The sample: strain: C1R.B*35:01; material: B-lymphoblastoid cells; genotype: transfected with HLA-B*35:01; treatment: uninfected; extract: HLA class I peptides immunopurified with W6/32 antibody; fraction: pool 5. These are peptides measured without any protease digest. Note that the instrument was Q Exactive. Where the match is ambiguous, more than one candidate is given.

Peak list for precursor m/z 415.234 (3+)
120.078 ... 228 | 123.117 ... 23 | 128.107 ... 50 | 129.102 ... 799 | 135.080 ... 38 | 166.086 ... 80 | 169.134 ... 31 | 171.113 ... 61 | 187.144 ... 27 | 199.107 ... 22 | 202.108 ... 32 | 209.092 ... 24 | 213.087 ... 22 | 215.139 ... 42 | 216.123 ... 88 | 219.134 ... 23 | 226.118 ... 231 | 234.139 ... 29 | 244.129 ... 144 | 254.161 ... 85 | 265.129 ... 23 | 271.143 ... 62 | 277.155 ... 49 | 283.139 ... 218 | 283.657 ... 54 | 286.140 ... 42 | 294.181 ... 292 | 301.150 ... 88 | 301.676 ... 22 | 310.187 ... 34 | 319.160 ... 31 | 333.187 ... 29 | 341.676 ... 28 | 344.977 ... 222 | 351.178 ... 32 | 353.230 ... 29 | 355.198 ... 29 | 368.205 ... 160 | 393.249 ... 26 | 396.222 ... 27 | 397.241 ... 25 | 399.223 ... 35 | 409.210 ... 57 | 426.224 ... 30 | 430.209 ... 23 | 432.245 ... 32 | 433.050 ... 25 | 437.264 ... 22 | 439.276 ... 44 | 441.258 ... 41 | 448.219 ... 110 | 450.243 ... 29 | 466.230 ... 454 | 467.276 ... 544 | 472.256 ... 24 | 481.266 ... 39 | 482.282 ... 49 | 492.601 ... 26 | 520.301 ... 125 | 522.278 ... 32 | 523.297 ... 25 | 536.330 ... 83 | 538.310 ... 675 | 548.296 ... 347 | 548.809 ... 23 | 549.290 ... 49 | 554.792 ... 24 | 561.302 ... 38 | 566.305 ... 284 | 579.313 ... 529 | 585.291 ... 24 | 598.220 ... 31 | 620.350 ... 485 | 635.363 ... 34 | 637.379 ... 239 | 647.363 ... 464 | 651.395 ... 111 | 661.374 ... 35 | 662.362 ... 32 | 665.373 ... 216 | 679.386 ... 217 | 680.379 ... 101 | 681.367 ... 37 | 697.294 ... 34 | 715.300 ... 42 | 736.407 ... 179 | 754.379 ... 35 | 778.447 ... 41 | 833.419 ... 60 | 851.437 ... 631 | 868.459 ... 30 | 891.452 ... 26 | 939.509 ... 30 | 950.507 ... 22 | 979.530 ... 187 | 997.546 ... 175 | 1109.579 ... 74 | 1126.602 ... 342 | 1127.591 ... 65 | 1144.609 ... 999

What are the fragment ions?
ion	m/z
y1 +F	166.086
y2 +K	294.181
y3 +D	409.210
y4 +G	466.230
y5 +I	579.313
y8 +NPT	891.452
y10 +PR	1144.609
b3 +VPR	353.230
b4 +N	467.276
b4^2+	234.139
b6 +PT	665.373
b6^2+	333.187
b7 +I	778.447
b9 +GD	950.507
y2-17	277.155
y4-18	448.219
y5-18	561.302
y6-18	662.362
y10-18	1126.602
y10-17	1127.591
b4-17	450.243
b6-18	647.363
a2	169.134
a4	439.276
a6	637.379
internal-IGD	286.140
internal-GDK	301.150
internal-PRN	368.205
internal-PRNPT	566.305
internal-PRNPTI	679.386
immonium F	120.078

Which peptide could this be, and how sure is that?
VPRNPTIGDKF [99%]

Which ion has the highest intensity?
mz=1144.609; ion=y10; description=the last 10 residues (PRNPTIGDKF), charge 1+